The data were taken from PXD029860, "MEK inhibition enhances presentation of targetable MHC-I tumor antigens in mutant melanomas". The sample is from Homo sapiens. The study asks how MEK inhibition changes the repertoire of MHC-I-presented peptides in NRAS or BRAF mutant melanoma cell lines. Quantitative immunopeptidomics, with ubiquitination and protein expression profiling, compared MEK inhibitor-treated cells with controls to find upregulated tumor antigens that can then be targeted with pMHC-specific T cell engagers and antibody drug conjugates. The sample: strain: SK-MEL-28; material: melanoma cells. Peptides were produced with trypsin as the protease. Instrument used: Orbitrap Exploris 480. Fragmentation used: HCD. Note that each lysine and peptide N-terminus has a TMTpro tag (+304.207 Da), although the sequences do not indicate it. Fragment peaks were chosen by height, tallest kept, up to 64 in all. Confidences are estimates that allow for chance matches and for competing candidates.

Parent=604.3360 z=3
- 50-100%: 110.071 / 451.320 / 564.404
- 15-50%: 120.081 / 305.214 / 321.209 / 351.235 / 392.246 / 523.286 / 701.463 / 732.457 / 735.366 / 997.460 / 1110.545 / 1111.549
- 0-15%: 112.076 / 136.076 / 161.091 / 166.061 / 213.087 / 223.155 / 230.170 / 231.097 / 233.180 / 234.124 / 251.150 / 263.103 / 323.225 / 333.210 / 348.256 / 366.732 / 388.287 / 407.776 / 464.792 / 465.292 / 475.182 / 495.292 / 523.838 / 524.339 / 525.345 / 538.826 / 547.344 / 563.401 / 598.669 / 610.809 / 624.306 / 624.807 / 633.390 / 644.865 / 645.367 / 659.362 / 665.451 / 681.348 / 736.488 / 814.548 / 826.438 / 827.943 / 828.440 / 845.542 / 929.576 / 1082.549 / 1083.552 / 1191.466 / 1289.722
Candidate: SMPDFDLHLK - very strong
Formula: C70[13C]14H133N15[15N]4O22S
Error: -4.6 ppm
Intensity explained: 68%
Organism: Homo sapiens
Measured neutral mass: 1809.986 Da
Fragment annotation: 110.071 -> H immonium, 451.320 -> y1, 564.404 -> y2, 997.460 -> b6, 523.286 -> b2, 351.235 -> y3(2+), 120.081 -> F immonium, 735.366 -> b4, 1110.545 -> b7, 392.246 -> b1, 305.214 -> intact tag, 701.463 -> y3, 251.150 -> internal-LH, 475.182 -> internal-PDFD, 223.155 -> internal-LH-CO, 407.776 -> y4(2+), 213.087 -> internal-PD, 598.669 -> precursor-NH3(3+), 465.292 -> y5(2+), 624.306 -> b8(2+), 929.576 -> y5, 644.865 -> y8(2+), 1083.552 -> a7+i, 814.548 -> y4, 495.292 -> a2, 263.103 -> internal-DF, 1082.549 -> a7, 538.826 -> y6(2+)